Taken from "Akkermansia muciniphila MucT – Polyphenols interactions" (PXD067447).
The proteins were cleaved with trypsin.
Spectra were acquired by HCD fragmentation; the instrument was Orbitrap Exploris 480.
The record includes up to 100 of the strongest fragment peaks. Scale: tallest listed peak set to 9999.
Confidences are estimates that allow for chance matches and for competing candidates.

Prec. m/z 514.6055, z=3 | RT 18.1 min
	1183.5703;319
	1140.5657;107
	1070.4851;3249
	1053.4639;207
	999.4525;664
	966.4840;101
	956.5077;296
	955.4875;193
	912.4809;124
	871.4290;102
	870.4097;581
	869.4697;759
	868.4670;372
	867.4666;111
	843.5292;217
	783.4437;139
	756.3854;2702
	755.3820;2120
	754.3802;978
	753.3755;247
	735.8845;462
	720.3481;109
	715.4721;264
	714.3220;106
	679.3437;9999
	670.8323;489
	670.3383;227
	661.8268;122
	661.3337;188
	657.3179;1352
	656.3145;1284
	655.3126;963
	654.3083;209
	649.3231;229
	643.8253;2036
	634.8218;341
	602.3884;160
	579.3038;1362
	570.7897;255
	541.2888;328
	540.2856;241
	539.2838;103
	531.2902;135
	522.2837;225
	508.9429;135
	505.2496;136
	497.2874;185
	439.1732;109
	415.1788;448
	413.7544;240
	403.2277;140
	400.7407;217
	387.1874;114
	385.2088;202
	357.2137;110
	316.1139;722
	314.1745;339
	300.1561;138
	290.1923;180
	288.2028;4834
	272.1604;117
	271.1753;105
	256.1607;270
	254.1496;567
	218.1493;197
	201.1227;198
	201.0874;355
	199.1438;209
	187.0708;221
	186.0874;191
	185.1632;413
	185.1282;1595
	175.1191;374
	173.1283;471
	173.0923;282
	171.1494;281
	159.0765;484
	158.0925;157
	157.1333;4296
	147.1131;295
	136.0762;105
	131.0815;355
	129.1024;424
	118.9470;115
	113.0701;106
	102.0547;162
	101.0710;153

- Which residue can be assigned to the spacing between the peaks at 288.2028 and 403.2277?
  Measured gap 115.0249 versus residue mass 115.0269: a match to aspartate (D).

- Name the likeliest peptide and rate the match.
  1) ALAENNERLQDLR - almost certain, 99%

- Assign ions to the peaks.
  101.07 (imm Q), 102.05 (imm E), 157.13 (a2), 158.09 (y1-NH3), 173.09 (internal AE-CO), 175.12 (y1), 185.13 (b2), 201.09 (internal AE), 271.18 (y2-NH3), 288.20 (y2), 314.17 (y5-NH3^2), 357.21 (a4), 385.21 (b4), 400.74 (y6^2), 403.23 (y3), 522.28 (y8^2), 531.29 (y4), 570.79 (y9-NH3^2), 579.30 (y9^2), 634.82 (y10-H2O^2), 643.83 (y10^2), 670.34 (y11-H2O^2), 670.83 (y11-NH3^2), 679.34 (y11^2), 735.88 (y12^2), 783.44 (y6-NH3), 912.48 (y7-NH3), 1140.57 (y9-NH3)

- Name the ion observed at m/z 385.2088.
  The peak at m/z 385.2088 comes from b4, that is, the first 4 residues (ALAE), charge 1+.

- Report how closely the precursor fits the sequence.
  Expected m/z 514.6059; deviation -0.7 ppm.

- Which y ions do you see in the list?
  y1, y2, y3, y4, y6, y8, y9, y10, y11 and y12.